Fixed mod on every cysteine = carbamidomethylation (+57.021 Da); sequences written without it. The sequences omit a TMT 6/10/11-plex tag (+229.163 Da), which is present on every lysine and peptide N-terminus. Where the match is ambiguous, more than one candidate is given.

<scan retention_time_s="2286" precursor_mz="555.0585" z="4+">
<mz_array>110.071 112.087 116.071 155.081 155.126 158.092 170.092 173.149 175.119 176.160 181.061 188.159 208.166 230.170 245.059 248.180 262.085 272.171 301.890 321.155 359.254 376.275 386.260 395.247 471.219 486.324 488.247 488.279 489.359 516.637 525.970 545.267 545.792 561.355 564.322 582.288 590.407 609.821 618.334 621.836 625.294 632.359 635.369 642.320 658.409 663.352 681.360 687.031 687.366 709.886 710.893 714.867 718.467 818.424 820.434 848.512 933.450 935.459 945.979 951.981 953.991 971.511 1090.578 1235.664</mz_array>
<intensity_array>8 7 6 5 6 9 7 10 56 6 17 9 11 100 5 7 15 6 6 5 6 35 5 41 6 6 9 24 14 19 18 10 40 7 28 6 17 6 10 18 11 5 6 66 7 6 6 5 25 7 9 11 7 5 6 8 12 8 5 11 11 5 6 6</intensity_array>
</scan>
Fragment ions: {"y1": 175.119, "y4": 488.247, "y5": 545.267, "y6": 642.320, "y8²⁺": 564.322, "y9²⁺": 621.836, "y11²⁺": 714.867, "b3²⁺": 395.247, "b5²⁺": 488.279, "b6": 1090.578, "b6²⁺": 545.792, "b7²⁺": 609.821, "b8³⁺": 525.970, "y1-NH3": 158.092, "y4-NH3": 471.219, "y6-NH3": 625.294, "internal PG": 155.081, "internal QK": 486.324, "imm R-NH3": 112.087, "cleaved tag": 230.170}
Call: SKDADDQKPGPSER
Probability: 99%
PTMs: only the fixed ones
Matched intensity: 54%
Bond coverage: 8 of 13
Protein: Scaffold attachment factor B1 (Safb, D3YXK2)
Residues: 558-571
Precursor neutral mass: 2216.205 Da
Order not fixed by the main ion series: S1-D3, A4-D5, P11-E13

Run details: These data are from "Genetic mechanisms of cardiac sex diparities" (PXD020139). Origin (species): Mus musculus. The sample: material: heart; mixed conditions: sexes and strains or genotypes in one TMT set; fraction: 3. Enzymatic digestion was performed using trypsin. Spectra were recorded on Q Exactive HF using HCD fragmentation.